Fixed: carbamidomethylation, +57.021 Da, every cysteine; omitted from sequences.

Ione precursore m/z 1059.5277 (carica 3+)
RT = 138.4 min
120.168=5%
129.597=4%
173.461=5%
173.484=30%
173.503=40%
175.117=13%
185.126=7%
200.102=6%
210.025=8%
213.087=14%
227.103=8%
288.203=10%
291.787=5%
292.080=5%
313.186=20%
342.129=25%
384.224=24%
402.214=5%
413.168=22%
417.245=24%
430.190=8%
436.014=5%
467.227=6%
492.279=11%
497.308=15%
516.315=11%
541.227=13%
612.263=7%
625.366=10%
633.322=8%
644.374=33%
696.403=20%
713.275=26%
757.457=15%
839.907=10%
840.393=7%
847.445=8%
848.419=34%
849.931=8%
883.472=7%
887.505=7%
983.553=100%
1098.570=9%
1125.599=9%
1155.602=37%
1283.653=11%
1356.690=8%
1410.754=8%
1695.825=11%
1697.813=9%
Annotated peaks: 175.117 is y(1), 185.126 is b(2), 200.102 is internal-QA, 213.087 is internal-PD, 227.103 is internal-PE, 288.203 is y(2), 313.186 is b(3), 342.129 is internal-PDE, 384.224 is b(4), 413.168 is internal-APDE, 417.245 is y(3), 492.279 is y(9)^2, 497.308 is b(5), 516.315 is y(4), 541.227 is internal-PDEAQ, 625.366 is b(6), 633.322 is y(12)-H2O^2, 644.374 is y(6), 696.403 is b(7), 757.457 is y(7), 839.907 is y(16)-NH3^2, 848.419 is y(16)^2, 983.553 is y(9), 1098.570 is y(10), 1155.602 is y(11), 1283.653 is y(12), 1695.825 is y(16)
Top hit: ALQALQAGELESQAAPDEAQGDPELGAVELR
Probability correct: 0.99
Molecular formula: C134H218N38O51
Precursor mass error: -0.6 ppm
Explained intensity: 70%
Backbone bonds with an ion: 17 of 30
Protein: Serine/threonine-protein kinase N1 (Pkn1, P70268)
Location: 187-217
Organism: Mus musculus
Measured neutral mass: 3175.561 Da
Stretches of unproven order: A1-L2, G8-A15, P16-A19, P23-E24, G26-A27

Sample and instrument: The specimen is from Mus musculus. The sample was digested using trypsin. The fragmentation method was HCD, and the measurements were made on Orbitrap Fusion Lumos.